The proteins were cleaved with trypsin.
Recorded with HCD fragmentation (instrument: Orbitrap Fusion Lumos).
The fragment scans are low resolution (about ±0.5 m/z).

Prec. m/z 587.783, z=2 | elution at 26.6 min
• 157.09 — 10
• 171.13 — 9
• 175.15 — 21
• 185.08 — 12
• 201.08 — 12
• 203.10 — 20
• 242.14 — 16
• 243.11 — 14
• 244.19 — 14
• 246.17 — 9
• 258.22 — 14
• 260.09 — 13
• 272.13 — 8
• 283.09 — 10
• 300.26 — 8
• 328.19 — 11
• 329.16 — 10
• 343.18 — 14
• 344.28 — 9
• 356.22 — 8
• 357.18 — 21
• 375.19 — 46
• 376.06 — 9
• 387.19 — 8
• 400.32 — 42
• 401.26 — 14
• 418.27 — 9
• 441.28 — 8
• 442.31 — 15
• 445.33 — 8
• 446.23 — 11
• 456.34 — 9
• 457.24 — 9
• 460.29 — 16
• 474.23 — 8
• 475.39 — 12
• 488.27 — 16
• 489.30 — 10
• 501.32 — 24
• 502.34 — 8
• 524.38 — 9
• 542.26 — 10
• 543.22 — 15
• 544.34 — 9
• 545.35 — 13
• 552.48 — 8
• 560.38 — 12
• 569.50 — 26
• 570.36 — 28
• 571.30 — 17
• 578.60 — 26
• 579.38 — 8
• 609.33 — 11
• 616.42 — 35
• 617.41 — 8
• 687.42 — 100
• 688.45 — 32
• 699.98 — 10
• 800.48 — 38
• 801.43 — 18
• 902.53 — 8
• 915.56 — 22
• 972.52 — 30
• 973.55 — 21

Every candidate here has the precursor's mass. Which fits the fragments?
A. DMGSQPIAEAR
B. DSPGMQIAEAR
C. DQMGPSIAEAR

B. b and y ions matched: 7 for A, 13 for B and 8 for C.

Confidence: 90%
Peak assignments: 246.17: y2, 375.19: y3, 446.23: y4, 687.42: y6, 972.52: y9, 203.10: b2, 300.26: b3, 357.18: b4, 488.27: b5, 616.42: b6, 800.48: b8, 185.08: b2-H2O, 272.13: a3, 175.15: y1 or a2, 376.06: y3 isotope, 617.41: b6 isotope, 688.45: y6 isotope, 973.55: y9 isotope